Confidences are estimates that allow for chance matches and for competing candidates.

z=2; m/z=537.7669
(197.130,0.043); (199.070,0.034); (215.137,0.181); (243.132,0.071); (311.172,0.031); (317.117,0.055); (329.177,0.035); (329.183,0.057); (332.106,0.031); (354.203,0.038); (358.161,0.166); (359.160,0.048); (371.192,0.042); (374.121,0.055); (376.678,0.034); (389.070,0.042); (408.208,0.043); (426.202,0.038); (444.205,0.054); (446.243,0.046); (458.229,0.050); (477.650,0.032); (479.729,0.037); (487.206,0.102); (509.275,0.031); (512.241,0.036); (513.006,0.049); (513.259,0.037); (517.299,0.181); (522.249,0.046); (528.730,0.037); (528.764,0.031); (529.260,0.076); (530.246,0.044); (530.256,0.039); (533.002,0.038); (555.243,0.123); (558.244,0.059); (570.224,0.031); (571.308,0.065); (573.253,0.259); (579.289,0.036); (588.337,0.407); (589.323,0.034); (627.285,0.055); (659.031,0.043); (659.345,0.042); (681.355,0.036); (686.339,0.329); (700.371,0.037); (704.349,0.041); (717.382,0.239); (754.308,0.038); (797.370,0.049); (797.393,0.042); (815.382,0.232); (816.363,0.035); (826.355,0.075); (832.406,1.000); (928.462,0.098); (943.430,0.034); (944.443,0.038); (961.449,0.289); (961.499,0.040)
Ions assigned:
832.406 → y7+
588.337 → y5+
686.339 → b6+
961.449 → y8+
717.382 → y6+
815.382 → b7+
215.137 → a2+
517.299 → y4+
358.161 → b3+
487.206 → b4+
928.462 → b8+
529.260 → precursor-NH3++
243.132 → b2+
571.308 → y5-NH3+
558.244 → b5+
329.183 → int(EAK)
374.121 → int(EDE)
458.229 → int(EAKE)
797.370 → b7-H2O+
530.246 → a5+
371.192 → y3-H2O+
943.430 → y8-H2O+
311.172 → int(EAK-H2O)
528.764 → precursor-H2O++
Peptide call: LEDEAKELQ, 0.99
Molecular formula: C45H75N11O19 | Calculated mass: 1073.5241 Da | Share of listed intensity explained: 67% | Cleavages seen: 8 of 8 | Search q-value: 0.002 | Protein: Proenkephalin-A (Penk, P22005) | Taxon: Mus musculus | Observed mass: 1073.519 Da | Order not shown by the fragments: none

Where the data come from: This one is from Mus musculus. Sample conditions: material: cerebellum; extract: endogenous peptide extract. The peptides were analyzed without enzymatic digestion. The instrument was timsTOF HT.